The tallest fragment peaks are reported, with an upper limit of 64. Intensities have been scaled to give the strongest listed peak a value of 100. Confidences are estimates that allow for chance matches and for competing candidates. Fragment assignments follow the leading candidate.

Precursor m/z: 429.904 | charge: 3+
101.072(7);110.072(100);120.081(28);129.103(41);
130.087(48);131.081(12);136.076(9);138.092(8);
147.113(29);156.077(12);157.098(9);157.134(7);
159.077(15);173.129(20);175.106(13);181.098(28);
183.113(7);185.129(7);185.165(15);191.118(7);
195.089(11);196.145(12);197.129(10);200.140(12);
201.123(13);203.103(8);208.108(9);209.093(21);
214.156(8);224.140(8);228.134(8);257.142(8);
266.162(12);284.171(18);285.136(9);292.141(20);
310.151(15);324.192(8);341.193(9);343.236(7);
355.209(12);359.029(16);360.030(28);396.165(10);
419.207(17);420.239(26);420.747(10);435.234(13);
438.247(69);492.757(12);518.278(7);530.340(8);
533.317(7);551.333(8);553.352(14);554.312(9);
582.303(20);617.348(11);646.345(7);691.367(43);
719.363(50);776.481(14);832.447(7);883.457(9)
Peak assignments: 147.11 y1; 284.17 y2; 341.19 y3; 438.25 y4; 551.33 y5; 129.10 y1-H2O; 130.09 y1-NH3; 266.16 y2-H2O; 420.24 y4-H2O; 208.11 b2-H2O; 209.09 b2-NH3; 435.23 b4-H2O; 582.30 b5-H2O; 719.36 b6-H2O; 832.45 b7-H2O; 101.07 a1; 195.09 int. GH; 197.13 int. PV; 200.14 int. VQ-CO; 228.13 int. VQ; 257.14 int. FH-CO; 285.14 int. FH; 292.14 int. PGH; 110.07 H immonium; 120.08 F immonium
Interpretation: QPVQFHIPGHK
Confidence: high, 99%
Not ruled out: -
PTMs: none
Formula: C60H90N18O14
Bonds covered: 5 of 10
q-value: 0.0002
Protein: Arginine decarboxylase (speA, P21885)
Position in protein: 19-29
Precursor neutral mass: 1286.690 Da

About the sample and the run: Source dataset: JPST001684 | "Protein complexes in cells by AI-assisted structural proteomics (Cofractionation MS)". Sample organism: Bacillus subtilis subsp. subtilis str. 168. Recorded for this sample: strain: 168. Digestion enzyme: trypsin. Spectra were acquired on Q Exactive.